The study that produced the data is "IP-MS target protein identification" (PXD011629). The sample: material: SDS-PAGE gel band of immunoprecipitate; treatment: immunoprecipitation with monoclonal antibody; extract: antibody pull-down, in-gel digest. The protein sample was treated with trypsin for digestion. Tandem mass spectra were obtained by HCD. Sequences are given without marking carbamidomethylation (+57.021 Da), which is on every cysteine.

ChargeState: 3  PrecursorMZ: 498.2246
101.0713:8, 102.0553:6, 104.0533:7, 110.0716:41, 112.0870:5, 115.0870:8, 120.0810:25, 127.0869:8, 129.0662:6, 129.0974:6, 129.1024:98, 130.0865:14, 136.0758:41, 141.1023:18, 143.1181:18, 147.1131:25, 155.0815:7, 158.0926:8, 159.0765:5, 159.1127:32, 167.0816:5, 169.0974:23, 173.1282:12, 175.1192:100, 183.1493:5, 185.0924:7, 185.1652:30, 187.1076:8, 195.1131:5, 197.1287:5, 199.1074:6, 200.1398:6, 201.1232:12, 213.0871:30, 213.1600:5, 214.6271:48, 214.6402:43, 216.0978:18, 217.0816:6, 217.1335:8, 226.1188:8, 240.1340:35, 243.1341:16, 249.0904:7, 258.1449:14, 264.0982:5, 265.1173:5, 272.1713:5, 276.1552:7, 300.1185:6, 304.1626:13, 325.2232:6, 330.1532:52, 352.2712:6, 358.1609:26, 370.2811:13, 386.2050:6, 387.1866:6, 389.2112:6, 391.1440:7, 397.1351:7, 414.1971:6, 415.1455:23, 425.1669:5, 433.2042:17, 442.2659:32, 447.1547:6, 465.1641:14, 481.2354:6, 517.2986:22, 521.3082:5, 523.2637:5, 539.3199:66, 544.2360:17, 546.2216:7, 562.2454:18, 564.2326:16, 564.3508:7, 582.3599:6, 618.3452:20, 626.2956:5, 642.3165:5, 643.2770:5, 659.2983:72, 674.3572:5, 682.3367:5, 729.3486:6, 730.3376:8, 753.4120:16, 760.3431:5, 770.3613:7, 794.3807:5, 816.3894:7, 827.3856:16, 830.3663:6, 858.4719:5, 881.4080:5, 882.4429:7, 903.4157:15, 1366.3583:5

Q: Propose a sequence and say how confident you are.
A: {"TM[Oxidation]TDVVGNPEEER": "99%"}

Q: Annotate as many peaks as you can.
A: [(175.12, "y1"), (304.16, "y2"), (433.20, "y3"), (562.25, "y4"), (659.30, "y5"), (330.15, "y5(2+)"), (830.37, "y7"), (249.09, "b2"), (465.16, "b4"), (564.23, "b5"), (158.09, "y1-NH3"), (544.24, "y4-H2O"), (185.09, "b2-CH4SO"), (447.15, "b4-H2O"), (546.22, "b5-H2O"), (102.06, "imm. E"), (104.05, "imm. M"), (112.09, "imm. R-NH3")]

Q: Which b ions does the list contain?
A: b2, b4 and b5.

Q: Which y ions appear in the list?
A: y1, y2, y3, y4, y5 and y7.

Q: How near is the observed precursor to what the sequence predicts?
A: With a calculated m/z of 498.2243, the error comes to +0.6 ppm.